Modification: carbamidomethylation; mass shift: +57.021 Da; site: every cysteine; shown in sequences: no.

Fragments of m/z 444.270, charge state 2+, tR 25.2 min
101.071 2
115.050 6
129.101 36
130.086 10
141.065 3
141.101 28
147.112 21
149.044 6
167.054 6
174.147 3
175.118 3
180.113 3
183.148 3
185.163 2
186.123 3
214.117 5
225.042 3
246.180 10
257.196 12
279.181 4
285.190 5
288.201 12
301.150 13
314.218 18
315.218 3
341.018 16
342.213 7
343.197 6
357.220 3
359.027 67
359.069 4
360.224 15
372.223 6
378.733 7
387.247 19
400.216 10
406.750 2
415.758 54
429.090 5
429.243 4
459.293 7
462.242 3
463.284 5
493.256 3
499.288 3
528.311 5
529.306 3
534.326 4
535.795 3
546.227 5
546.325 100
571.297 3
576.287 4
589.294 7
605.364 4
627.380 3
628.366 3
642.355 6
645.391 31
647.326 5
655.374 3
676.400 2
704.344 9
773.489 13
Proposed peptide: K[+114.0429]VSVNVK (0.99)
Molecular formula: C38H70N12O12; Calculated mass: 886.5236 Da; Intensity explained: 45%; Bond coverage: 6 of 6; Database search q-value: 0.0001; Protein: Caveolae-associated protein 1 (Cavin1, O54724); Location: 118-124; Taxon: Mus musculus
Labelled peaks:
101.071 2 n/a
115.050 6 n/a
129.101 36 y1-H2O+
130.086 10 y1-NH3+
141.065 3 n/a
141.101 28 n/a
147.112 21 y1+
149.044 6 n/a
167.054 6 n/a
174.147 3 n/a
175.118 3 n/a
180.113 3 n/a
183.148 3 n/a
185.163 2 n/a
186.123 3 n/a
214.117 5 n/a
225.042 3 n/a
246.180 10 y2+
257.196 12 n/a
279.181 4 n/a
285.190 5 n/a
288.201 12 n/a
301.150 13 internal-SVN
314.218 18 a2+
315.218 3 n/a
341.018 16 n/a
342.213 7 b2+
343.197 6 y3-NH3+
357.220 3 n/a
359.027 67 n/a
359.069 4 n/a
360.224 15 y3+
372.223 6 n/a
378.733 7 n/a
387.247 19 n/a
400.216 10 internal-VSVN
406.750 2 n/a
415.758 54 n/a
429.090 5 n/a
429.243 4 b3+
459.293 7 y4+
462.242 3 n/a
463.284 5 n/a
493.256 3 n/a
499.288 3 n/a
528.311 5 b4+
529.306 3 y5-NH3+
534.326 4 n/a
535.795 3 n/a
546.227 5 n/a
546.325 100 y5+
571.297 3 n/a
576.287 4 n/a
589.294 7 n/a
605.364 4 n/a
627.380 3 y6-H2O+
628.366 3 y6-NH3+
642.355 6 b5+
645.391 31 y6+
647.326 5 n/a
655.374 3 n/a
676.400 2 n/a
704.344 9 n/a
773.489 13 n/a

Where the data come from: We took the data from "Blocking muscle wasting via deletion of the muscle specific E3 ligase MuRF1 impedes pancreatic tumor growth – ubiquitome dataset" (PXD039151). The sample is from Mus musculus. The sample: material: tibialis anterior muscle (pooled); extract: diGly (K-ε-GG) ubiquitin remnant peptide enrichment. Digested with trypsin. Instrument = Orbitrap Fusion Lumos; fragmentation = HCD.